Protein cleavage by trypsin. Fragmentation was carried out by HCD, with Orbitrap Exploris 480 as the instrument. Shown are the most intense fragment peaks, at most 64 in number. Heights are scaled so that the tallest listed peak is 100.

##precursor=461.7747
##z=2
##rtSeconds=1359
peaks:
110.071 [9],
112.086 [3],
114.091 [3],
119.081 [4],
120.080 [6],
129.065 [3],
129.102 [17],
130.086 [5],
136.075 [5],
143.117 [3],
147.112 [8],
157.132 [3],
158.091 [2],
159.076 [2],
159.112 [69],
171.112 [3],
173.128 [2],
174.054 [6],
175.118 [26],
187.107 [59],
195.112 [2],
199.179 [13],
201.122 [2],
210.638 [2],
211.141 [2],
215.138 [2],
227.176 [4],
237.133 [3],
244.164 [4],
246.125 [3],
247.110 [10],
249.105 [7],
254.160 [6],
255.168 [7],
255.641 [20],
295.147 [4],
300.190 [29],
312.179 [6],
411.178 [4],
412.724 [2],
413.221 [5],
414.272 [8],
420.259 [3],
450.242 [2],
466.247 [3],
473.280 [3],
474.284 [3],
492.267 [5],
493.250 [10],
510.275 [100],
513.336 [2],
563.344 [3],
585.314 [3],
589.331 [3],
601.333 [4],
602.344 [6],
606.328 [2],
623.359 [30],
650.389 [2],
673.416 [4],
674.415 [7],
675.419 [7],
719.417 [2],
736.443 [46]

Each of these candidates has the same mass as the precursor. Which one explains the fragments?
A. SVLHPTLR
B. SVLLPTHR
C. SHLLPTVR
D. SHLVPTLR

Pick B, SVLLPTHR.

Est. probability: 99%
Fragment assignments: [(110.071, "immonium H"), (112.086, "immonium R-NH3"), (158.091, "y1-NH3"), (159.112, "a2"), (175.118, "y1"), (187.107, "b2"), (199.179, "internal-LL-CO"), (211.141, "internal-LP"), (227.176, "internal-LL"), (255.641, "y4++"), (295.147, "y2-NH3"), (300.190, "b3"), (312.179, "y2"), (413.221, "y3"), (492.267, "y4-H2O"), (493.250, "y4-NH3"), (510.275, "y4"), (606.328, "y5-NH3"), (623.359, "y5"), (719.417, "y6-NH3"), (736.443, "y6")]